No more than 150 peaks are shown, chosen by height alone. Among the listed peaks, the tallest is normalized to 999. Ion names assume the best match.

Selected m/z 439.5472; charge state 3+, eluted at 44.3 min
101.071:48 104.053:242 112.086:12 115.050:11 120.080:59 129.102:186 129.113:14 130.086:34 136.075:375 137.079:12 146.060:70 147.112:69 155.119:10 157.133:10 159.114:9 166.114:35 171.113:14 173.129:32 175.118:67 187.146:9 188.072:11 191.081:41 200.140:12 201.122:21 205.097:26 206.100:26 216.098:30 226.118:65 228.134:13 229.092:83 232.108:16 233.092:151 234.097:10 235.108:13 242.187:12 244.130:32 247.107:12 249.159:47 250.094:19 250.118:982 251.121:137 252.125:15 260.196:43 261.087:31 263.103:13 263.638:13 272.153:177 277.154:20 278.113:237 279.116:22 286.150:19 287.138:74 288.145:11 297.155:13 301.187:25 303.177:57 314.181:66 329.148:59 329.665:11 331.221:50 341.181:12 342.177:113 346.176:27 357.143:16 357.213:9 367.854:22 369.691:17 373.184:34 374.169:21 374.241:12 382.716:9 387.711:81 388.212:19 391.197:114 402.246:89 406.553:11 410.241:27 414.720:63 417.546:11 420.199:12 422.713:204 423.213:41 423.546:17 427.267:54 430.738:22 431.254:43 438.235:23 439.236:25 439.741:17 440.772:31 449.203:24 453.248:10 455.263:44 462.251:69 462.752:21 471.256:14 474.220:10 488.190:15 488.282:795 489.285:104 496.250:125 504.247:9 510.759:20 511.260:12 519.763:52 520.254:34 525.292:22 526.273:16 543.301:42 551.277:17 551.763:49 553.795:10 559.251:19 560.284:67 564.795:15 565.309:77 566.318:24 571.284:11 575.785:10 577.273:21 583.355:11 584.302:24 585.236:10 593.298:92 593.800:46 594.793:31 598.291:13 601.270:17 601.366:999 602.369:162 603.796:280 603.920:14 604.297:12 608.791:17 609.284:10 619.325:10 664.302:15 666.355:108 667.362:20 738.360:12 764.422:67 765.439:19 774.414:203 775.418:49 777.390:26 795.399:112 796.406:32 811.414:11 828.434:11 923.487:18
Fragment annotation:
175.118 → y1 +R
303.177 → y2 +Q
402.246 → y3 +V
565.309 → y4 +Y
666.355 → y5 +T
795.399 → y6 +E
923.487 → y7 +K
462.251 → y7++
519.763 → y8++ +D
593.298 → y9++ +F
286.150 → y2-NH3
777.390 → y6-H2O
453.248 → y7-H2O++
510.759 → y8-H2O++
101.071 → Imm-Q
104.053 → Imm-M
112.086 → Imm-R-NH3
120.080 → Imm-F
129.113 → Imm-R
136.075 → Imm-Y
137.079 → Imm-Y isotope
462.752 → y7++ isotope
511.260 → y8-H2O++ isotope
593.800 → y9++ isotope
667.362 → y5 isotope
796.406 → y6 isotope
Top hit: MFDKETYVQR
Certainty: very strong
Matched intensity: 18%
Cleavages seen: 9 of 9
Neutral mass: 1315.620 Da
Order not fixed by the main ion series: none

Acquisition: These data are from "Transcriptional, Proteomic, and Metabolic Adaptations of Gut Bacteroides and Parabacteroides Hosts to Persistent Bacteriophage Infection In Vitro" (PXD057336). Enzyme used for proteolysis: trypsin. Acquisition details: instrument Orbitrap Exploris 480, fragmentation HCD.